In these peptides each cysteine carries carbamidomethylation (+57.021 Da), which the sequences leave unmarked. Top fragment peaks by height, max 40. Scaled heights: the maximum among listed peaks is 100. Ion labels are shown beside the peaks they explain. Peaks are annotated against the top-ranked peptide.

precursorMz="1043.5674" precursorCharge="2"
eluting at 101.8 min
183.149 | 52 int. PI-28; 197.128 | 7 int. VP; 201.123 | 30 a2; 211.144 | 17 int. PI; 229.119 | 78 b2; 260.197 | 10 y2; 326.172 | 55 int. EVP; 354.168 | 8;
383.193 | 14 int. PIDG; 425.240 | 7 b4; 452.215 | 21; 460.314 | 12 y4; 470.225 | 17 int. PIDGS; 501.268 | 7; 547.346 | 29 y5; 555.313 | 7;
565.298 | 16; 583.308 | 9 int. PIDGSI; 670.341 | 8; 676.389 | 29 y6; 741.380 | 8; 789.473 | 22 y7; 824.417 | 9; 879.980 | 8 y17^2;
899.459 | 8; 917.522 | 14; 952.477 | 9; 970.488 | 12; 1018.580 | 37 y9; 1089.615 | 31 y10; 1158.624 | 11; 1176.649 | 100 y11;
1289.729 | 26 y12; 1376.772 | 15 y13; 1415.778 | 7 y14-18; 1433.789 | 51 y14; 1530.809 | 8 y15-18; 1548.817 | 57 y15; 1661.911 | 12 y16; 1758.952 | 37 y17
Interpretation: VEVPIDGSISATQIESSLLK (confidence 99%)
Mods: none | Chemical formula: C91H156N22O33 | Monoisotopic mass: 2085.1205 Da | Precursor mass error: -0.1 ppm | Matched intensity: 85% | Backbone bonds with an ion: 15 of 19 | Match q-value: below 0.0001 | Order not fixed by the main ion series: V1-E2, T12-Q13, S17-L18, L19-K20

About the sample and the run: The sample: organism: Cuerna striata; material: spermatostyles (pooled from several males); extract: SDS-PAGE gel slice, in-gel tryptic digest; fraction: gel slice 2. Digested with trypsin. These spectra were measured on Orbitrap Fusion Lumos.